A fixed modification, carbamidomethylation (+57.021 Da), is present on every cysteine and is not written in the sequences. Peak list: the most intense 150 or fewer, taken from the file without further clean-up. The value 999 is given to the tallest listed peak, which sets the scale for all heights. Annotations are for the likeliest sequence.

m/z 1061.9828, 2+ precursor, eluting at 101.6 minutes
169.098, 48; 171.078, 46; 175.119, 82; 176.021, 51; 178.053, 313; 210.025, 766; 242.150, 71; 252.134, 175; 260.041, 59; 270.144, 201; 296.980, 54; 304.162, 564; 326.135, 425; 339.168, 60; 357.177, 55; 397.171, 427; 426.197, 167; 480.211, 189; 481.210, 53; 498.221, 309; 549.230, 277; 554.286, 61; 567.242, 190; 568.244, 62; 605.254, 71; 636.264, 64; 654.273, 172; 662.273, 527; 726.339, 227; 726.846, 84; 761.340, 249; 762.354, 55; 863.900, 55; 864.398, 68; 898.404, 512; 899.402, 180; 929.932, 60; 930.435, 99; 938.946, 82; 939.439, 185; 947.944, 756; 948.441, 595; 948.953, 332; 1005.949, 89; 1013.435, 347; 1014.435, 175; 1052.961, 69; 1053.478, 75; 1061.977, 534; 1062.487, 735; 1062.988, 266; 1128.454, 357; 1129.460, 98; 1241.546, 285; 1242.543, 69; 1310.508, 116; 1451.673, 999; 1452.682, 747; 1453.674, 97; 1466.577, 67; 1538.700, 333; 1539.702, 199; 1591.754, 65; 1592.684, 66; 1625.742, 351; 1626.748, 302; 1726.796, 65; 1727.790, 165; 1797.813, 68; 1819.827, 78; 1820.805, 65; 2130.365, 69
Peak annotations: y1 = 175.119; y2 = 304.162; y5 = 605.254; y6 = 662.273; y7 = 761.340; y8 = 898.404; y9 = 1013.435; y10 = 1128.454; y11 = 1241.546; y13 = 1451.673; y13++ = 726.339; y14 = 1538.700; y15 = 1625.742; y16 = 1726.796; y16++ = 863.900; y17 = 1797.813; y18++ = 947.944; b3 = 326.135; b4 = 397.171; b5 = 498.221; b18 = 1819.827; y18-H2O++ = 938.946; y18-NH3++ = 939.439; b5-H2O = 480.211; b6-H2O = 567.242; b7-H2O = 654.273; b9-H2O = 864.398; prec-H2O++ = 1052.961; prec-NH3++ = 1053.478; prec++ = 1061.977; int. PA = 169.098; int. PAT-H2O = 252.134; int. PAT = 270.144; int. PATS = 357.177; int. PLLDD = 554.286; b5-H2O iso1 = 481.210; b6-H2O iso1 = 568.244; y13++ iso1 = 726.846; y8 iso1 = 899.402; y18++ iso1 = 948.441; y9 iso1 = 1014.435; prec++ iso1 = 1062.487; prec++ iso2 = 1062.988; y10 iso1 = 1129.460; y11 iso1 = 1242.543; y13 iso1 = 1452.682; y13 iso2 = 1453.674; y14 iso1 = 1539.702; y15 iso1 = 1626.748
Top candidate: [Acetyl]-ADPATSSPLLDDHVGGEDER
ID confidence: 0.99
Mods: acetylation on the N-terminus
Calculated mass: 2121.9451 Da
Mass error: +2.8 ppm
Cleavages seen: 15 of 19
Stretches of unproven order: A1-D2, P8-L9, G16-D18

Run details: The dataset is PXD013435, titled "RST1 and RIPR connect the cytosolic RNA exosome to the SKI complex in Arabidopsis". The sample was taken from Arabidopsis thaliana. Co-immunoprecipitation proteomics in Arabidopsis flower buds to identify partners of the cytosolic RNA exosome. GFP-tagged RST1, RIPR, RRP41, RRP45B/CER7 and RRP45A were used as baits, compared with control IPs (wild type or free GFP with anti-GFP antibodies, and anti-HA IPs). Sample details: strain: Col-0; material: flower buds. Digested with trypsin. The instrument in this experiment was Q Exactive.